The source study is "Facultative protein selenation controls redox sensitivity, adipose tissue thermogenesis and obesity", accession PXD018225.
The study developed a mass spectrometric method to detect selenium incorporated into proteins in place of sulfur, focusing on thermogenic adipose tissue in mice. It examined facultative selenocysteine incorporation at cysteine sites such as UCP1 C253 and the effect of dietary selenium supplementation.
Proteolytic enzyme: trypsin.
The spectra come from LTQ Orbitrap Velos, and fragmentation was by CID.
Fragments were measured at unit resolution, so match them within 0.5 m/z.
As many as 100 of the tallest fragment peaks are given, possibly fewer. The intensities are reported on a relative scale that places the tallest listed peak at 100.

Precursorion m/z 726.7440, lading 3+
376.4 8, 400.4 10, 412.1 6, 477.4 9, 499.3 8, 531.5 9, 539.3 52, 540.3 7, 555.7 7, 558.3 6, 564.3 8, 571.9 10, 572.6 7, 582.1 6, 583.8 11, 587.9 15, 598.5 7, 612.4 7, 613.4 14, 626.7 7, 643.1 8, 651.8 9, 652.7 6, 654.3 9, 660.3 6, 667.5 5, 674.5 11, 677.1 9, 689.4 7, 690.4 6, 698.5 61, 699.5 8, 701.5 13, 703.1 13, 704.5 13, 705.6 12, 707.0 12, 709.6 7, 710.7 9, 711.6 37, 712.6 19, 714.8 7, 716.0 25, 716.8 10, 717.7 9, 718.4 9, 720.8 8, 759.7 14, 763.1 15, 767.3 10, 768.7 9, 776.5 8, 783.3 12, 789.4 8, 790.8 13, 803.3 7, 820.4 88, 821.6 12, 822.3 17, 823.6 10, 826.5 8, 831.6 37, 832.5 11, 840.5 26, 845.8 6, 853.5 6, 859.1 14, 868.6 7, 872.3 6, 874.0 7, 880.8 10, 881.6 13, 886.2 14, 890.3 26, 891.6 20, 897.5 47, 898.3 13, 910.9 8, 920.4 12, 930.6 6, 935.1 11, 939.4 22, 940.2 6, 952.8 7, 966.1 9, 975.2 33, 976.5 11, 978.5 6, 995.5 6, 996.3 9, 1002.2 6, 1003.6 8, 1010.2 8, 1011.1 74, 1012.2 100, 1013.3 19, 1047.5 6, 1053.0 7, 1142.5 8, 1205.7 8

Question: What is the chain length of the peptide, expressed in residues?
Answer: 12 amino acid residues.

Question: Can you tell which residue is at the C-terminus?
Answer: Lysine, i.e. K.

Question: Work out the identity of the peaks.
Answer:
376.4  y1
539.3  y2
654.3  y3
783.3  y4
677.1  y7++
790.8  y8++
840.5  y9++
890.3  y10++
939.4  y11++
400.4  b2
499.3  b3
598.5  b4
826.5  b5
698.5  b8++
763.1  b9++
820.4  b10++
831.6  y9-H2O++
540.3  y2 13C

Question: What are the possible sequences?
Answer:
1. [TMT6plex]-AVVVC[Nethylmaleimide]PK[TMT6plex]DEDYK[TMT6plex] (confident, 99%)

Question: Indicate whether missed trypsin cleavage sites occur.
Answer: 1, after K7.